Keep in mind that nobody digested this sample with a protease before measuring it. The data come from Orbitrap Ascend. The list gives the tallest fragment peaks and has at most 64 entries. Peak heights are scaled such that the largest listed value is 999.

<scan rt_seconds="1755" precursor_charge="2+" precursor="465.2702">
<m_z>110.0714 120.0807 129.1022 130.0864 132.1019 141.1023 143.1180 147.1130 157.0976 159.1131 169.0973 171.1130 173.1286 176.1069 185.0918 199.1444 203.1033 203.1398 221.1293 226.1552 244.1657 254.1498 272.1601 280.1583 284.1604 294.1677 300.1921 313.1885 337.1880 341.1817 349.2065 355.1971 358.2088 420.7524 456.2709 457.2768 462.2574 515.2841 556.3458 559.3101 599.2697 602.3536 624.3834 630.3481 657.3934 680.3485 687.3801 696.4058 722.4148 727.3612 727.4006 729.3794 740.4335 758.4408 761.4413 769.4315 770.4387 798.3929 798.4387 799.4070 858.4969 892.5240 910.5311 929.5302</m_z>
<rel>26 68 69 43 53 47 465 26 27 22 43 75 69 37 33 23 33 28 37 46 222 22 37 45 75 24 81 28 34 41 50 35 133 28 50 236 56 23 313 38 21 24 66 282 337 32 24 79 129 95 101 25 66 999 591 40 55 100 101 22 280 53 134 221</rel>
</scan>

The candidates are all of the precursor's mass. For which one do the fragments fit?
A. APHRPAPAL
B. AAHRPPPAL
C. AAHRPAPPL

A

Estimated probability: 99%
Interpreted peaks:
imm. H 110.0714
y1 132.1019
a2 141.1023
b2 169.0973
y2 203.1398
b5²⁺ 280.1583
y3 300.1921
internal PAPA 337.1880
b7-H2O²⁺ 355.1971
b4 462.2574
b5 559.3101
a6 602.3536
y6 624.3834
b6 630.3481
b7 727.4006
y7 761.4413
a8 770.4387
b8 798.4387
y8 858.4969
precursor 929.5302
Another precursor seems to contribute: AVTTVVNPK, charge 2, m/z 464.78; its peaks: y1 147.1130, b2 171.1130, y2 244.1657, b3 272.1601, y3 358.2088, y4 457.2768, y5 556.3458, y6 657.3934, y7 758.4408